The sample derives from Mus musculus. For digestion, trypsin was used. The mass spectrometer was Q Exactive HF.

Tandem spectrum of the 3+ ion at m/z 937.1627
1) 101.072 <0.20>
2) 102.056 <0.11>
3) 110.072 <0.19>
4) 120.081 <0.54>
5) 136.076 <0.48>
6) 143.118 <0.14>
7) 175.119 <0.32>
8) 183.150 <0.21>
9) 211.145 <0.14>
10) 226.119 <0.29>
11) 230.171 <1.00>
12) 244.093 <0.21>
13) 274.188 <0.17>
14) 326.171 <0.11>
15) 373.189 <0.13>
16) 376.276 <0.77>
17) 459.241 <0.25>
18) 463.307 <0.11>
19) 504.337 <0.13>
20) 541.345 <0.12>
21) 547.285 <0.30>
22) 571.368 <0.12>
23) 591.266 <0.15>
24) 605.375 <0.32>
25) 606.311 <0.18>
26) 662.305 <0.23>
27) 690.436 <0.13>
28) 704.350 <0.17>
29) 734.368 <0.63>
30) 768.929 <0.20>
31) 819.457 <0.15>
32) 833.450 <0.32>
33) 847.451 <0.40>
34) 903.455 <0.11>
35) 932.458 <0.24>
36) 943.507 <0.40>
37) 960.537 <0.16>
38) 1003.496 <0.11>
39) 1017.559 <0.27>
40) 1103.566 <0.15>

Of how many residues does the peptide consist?
Residue count: 23.

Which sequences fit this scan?
- [+229.1629]-NDFQLIGIQDGYLSLLQDSGEVR | 99%

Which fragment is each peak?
{"immonium Q": 101.072, "immonium E": 102.056, "immonium F": 120.081, "immonium Y": 136.076, "y1": 175.119, "intact tag": 230.171, "internal QD": 244.093, "y2": 274.188, "b2": 459.241, "y5": 547.285, "b3": 606.311, "y6": 662.305, "b4": 734.368, "a5": 819.457, "b5": 847.451, "y8": 903.455, "b6-NH3": 943.507, "b6": 960.537, "b7": 1017.559, "y10": 1103.566}

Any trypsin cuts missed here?
Missed sites: 0.

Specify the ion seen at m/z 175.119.
The peak at m/z 175.119 comes from y1, that is, the last residue (R), charge 1+.

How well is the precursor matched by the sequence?
Theory gives m/z 937.1572; the error is then +5.9 ppm.